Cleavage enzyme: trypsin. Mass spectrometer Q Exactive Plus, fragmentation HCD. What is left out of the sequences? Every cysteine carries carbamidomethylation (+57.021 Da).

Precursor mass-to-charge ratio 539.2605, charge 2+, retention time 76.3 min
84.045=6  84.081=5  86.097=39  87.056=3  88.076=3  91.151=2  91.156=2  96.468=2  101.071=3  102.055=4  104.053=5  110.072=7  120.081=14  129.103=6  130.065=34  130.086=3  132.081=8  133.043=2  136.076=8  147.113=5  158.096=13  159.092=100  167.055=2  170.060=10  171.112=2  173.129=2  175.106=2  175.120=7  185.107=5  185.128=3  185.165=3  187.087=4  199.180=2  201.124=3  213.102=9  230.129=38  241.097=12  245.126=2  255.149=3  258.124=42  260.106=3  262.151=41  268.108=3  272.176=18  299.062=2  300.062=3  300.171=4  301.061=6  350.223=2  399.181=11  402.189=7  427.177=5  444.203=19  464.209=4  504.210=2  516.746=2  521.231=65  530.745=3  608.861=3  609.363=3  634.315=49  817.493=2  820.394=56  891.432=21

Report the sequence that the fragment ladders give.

The precursor sits at m/z 539.2605 with charge 2+, so the neutral mass is 1076.506 Da.

y series read C-terminus first; origin at water plus a proton (19.018):
y1 175.120: +156.102 = R
y2 262.151: +87.031 = S
y4 464.209: +202.058 = maybe A + M, or D + S; order not shown
y5 521.231: +57.022 = G
y6 634.315: +113.084 = L/I
y7 820.394: +186.079 = W
y8 891.432: +71.038 = A
Remainder from the last y ion to MH+: 186.08 = W

b ladder as read from the N-terminus, with a proton (1.007) as the base:
b2 258.124: +257.117 = maybe A + W, or E + Q; order not shown
b3 444.203: +186.079 = W

What the steps support is WAWLG[gap 202.058]SR; they leave the rest open. L = Leu or Ile.

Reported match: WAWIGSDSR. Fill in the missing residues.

202.058 = SD (calculated 202.059)
Whole peptide: calculated 1076.504 Da, measured 1076.506.

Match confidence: 99%
Ions assigned: 175.120 is y1 | 262.151 is y2 | 464.209 is y4 | 521.231 is y5 | 634.315 is y6 | 820.394 is y7 | 891.432 is y8 | 258.124 is b2 | 444.203 is b3 | 245.126 is y2-NH3 | 504.210 is y5-NH3 | 402.189 is y7-NH3++ | 230.129 is a2 | 530.745 is p-NH3++ | 171.112 is int IG | 272.176 is int WI-CO | 300.171 is int WI | 86.097 is imm L/I | 159.092 is imm W